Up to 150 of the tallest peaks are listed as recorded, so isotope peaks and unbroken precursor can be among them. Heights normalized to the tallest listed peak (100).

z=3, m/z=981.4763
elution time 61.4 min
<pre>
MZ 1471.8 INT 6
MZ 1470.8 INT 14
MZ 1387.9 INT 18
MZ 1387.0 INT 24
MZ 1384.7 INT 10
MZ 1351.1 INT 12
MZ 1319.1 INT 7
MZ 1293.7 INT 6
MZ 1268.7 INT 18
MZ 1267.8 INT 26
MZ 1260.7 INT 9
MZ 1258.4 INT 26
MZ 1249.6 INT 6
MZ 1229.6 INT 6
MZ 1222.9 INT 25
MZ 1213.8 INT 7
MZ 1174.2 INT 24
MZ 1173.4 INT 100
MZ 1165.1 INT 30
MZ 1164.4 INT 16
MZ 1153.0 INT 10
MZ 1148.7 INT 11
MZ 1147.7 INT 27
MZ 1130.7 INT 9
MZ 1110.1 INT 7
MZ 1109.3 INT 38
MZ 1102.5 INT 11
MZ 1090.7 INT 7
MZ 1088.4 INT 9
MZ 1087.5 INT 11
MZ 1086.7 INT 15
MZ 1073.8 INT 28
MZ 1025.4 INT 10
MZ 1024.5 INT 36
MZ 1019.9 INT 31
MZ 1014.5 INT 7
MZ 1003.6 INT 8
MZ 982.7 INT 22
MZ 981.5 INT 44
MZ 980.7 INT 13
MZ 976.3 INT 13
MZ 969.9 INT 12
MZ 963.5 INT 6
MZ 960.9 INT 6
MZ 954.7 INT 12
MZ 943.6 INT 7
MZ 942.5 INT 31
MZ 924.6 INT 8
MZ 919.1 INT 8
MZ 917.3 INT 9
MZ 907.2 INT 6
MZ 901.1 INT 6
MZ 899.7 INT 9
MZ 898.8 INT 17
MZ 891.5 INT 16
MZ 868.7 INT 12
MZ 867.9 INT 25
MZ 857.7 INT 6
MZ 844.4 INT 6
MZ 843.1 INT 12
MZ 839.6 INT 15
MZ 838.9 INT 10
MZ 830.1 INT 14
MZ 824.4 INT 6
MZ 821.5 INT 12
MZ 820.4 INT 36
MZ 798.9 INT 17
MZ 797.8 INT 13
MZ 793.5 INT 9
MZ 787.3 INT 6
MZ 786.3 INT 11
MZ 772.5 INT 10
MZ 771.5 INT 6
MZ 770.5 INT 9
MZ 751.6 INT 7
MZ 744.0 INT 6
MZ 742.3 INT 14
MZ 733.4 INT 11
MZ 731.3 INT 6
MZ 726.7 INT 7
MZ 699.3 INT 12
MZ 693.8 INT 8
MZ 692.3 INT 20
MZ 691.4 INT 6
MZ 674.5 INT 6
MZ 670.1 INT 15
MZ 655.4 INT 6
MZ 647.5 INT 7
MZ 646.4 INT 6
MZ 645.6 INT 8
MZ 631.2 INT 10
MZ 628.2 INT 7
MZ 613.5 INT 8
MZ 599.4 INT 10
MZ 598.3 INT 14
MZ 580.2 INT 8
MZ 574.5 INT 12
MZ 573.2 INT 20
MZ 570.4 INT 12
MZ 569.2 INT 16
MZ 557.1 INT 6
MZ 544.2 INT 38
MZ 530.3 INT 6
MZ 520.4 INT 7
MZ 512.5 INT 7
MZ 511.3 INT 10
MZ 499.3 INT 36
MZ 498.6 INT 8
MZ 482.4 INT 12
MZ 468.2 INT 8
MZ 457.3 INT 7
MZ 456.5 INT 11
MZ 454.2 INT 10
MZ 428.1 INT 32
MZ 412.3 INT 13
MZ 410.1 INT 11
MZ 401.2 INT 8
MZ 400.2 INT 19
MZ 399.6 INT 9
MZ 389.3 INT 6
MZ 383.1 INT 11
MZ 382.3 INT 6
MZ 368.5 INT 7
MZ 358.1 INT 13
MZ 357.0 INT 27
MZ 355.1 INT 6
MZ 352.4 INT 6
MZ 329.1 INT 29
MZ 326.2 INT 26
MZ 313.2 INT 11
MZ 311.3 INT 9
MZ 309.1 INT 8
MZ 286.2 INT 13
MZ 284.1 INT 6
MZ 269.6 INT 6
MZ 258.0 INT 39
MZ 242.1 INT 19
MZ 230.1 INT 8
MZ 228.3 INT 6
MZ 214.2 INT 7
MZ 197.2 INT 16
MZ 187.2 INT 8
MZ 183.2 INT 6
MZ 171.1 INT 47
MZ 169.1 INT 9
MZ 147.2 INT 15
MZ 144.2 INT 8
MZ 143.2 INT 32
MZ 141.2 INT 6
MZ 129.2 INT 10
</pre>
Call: AVADAAVQAVSC[Carbamidomethyl]TIDSPAEPTGEEPGKGKS
Est. probability: 0.90
Lower-ranked matches: none
Chemical formula: C122H200N34O48S
Precursor mass error: +3.3 ppm
Share of listed intensity explained: 25%
Cleavages seen: 11 of 29
Residues whose order the peaks leave open: A1-V2, A9-I14, S16-E19, P20-E24, P25-S30
Fragment ions: a2 = 143.2, b2 = 171.1, a3 = 214.2, b3 = 242.1, b4 = 357.0, b5-H2O = 410.1, b5 = 428.1, b6 = 499.3, y11^2 = 544.2, y6 = 573.2, b7-H2O = 580.2, b7 = 598.3, y16^2 = 793.5, y22^2 = 1109.3, y23^2 = 1173.4, y24^2 = 1222.9, y26^2 = 1293.7, y27^2 = 1351.1, y28^2 = 1387.0, y15 = 1470.8, y15 M+1 = 1471.8

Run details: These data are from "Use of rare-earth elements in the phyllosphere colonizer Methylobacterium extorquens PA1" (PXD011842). Sampled organism(s): Methylorubrum extorquens PA1. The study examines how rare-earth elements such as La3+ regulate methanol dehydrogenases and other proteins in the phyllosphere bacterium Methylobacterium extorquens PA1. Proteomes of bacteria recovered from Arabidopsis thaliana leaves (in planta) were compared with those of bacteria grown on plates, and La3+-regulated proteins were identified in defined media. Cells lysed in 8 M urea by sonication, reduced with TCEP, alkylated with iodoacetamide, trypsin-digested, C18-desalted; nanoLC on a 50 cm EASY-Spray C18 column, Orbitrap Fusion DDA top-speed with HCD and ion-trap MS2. Recorded for this sample: strain: PA1; material: bacterial cells. The protease here was trypsin. Tandem mass spectra were obtained on Orbitrap Fusion by means of HCD fragmentation. Fragments were measured at unit resolution, so match them within 0.5 m/z.